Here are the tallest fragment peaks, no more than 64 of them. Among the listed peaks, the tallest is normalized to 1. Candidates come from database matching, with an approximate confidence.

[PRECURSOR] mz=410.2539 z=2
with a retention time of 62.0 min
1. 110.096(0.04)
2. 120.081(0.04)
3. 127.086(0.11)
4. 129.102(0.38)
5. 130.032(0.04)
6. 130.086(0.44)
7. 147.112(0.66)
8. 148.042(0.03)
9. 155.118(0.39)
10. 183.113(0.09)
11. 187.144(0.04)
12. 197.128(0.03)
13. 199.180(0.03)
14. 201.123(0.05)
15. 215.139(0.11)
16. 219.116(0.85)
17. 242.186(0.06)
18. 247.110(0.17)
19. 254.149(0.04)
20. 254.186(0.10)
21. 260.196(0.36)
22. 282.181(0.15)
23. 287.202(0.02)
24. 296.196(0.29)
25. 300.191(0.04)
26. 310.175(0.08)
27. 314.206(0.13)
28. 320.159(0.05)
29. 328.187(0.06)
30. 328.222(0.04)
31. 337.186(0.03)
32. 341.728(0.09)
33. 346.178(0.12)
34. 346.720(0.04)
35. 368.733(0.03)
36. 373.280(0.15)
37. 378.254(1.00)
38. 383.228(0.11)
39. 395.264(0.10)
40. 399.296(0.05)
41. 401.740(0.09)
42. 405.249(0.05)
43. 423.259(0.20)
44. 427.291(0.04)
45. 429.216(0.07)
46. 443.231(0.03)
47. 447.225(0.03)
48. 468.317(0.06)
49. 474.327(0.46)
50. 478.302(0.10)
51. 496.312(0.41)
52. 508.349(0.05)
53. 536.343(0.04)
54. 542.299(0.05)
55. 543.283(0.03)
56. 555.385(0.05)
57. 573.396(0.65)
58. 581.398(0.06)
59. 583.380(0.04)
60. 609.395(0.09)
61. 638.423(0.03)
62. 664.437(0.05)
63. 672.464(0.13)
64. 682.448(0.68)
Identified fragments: 147.112 [y1] | 260.196 [y2] | 373.280 [y3] | 474.327 [y4] | 573.396 [y5] | 287.202 [y5^2] | 672.464 [y6] | 247.110 [b2] | 346.178 [b3] | 447.225 [b4] | 129.102 [y1-H2O] | 130.086 [y1-NH3] | 242.186 [y2-H2O] | 555.385 [y5-H2O] | 328.222 [y6-NH3^2] | 183.113 [b2-CH4SO] | 282.181 [b3-CH4SO] | 383.228 [b4-CH4SO] | 429.216 [b4-H2O] | 496.312 [b5-CH4SO] | 542.299 [b5-H2O] | 609.395 [b6-CH4SO] | 219.116 [a2] | 378.254 [precursor-CH4SO^2] | 401.740 [precursor-NH3^2] | 187.144 [int(TL-CO)] | 197.128 [int(TL-H2O)] | 201.123 [int(VT)] | 215.139 [int(TL)] | 296.196 [int(VTL-H2O)] | 300.191 [int(VVT)] | 314.206 [int(VTL)] | 427.291 [int(VTLI)]
Peptide call: M[Oxidation]VVTLIK
Certainty: high, 99%
PTMs: oxidation on M1
Calculated mass: 818.4936 Da
Bond coverage: 6 of 6
Order not shown by the fragments: none

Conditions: Protein cleavage by trypsin. These spectra were measured on Q Exactive HF.